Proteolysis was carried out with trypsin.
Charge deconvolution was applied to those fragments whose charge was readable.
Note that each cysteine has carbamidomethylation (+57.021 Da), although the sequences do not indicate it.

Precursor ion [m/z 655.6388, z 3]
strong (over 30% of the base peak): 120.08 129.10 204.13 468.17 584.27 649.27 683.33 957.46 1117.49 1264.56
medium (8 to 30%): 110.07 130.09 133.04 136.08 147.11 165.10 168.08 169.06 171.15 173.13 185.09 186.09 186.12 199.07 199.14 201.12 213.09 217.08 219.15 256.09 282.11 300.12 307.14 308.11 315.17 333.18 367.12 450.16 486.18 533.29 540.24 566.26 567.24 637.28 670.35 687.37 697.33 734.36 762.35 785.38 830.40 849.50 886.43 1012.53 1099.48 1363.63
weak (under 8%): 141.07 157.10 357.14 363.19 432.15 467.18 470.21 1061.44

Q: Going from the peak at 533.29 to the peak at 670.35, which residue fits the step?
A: It works out to 137.06, which fits histidine (H) (residue mass 137.06).

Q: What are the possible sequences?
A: {"QGSETVVFCATDHSIEGK": "secure, 99%"}

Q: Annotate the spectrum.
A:
110.07  immonium H
120.08  immonium F
129.10  y1-H2O
130.09  y1-NH3
133.04  immonium C(cam)
147.11  y1
168.08  b2-H2O
169.06  b2-NH3
171.15  VV-CO internal
173.13  TV-CO internal
186.09  b2
186.12  y2-H2O
199.07  SE-H2O internal
199.14  VV internal
201.12  TV internal
204.13  y2
217.08  SE internal
256.09  b3-NH3
308.11  FC internal
315.17  y3-H2O
333.18  y3
486.18  b5-NH3
533.29  y5
584.27  b6-H2O
670.35  y6
683.33  b7-H2O
785.38  y7
830.40  b8-H2O
886.43  y8
957.46  y9
1099.48  y10-H2O
1117.49  y10
1264.56  y11
1363.63  y12

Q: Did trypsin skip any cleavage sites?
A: Zero.

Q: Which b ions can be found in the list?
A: b2.